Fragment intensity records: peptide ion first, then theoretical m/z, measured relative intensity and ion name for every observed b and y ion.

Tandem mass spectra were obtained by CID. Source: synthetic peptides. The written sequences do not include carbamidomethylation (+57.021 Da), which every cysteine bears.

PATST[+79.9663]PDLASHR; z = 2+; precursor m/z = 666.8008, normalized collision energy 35
349.683 | 1 y6^2
399.210 | 1 y3
583.331 | 2 y5
618.274 | 100 y11^2
795.411 | 5 y7

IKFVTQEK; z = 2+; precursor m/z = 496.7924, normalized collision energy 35
147.113 | 1 y1
376.203 | 9 y6^2
389.255 | 11 b3
440.250 | 3 y7^2
488.323 | 100 b4
604.330 | 2 y5
751.398 | 6 y6
846.472 | 2 b7

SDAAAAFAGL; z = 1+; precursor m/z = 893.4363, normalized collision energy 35
407.229 | 3 y4
416.178 | 2 b5
478.266 | 7 y5
487.215 | 16 b6
549.303 | 7 y6
620.340 | 5 y7
634.283 | 51 b7
691.377 | 7 y8
705.320 | 100 b8
762.342 | 49 b9

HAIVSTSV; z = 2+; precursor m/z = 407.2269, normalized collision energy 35
118.086 | 9 y1
205.118 | 30 y2
254.648 | 1 b5^2
306.166 | 8 y3
322.187 | 3 b3
348.687 | 33 b7^2
393.198 | 14 y4
421.256 | 13 b4
492.266 | 3 y5
508.288 | 11 b5
609.336 | 46 b6
696.367 | 100 b7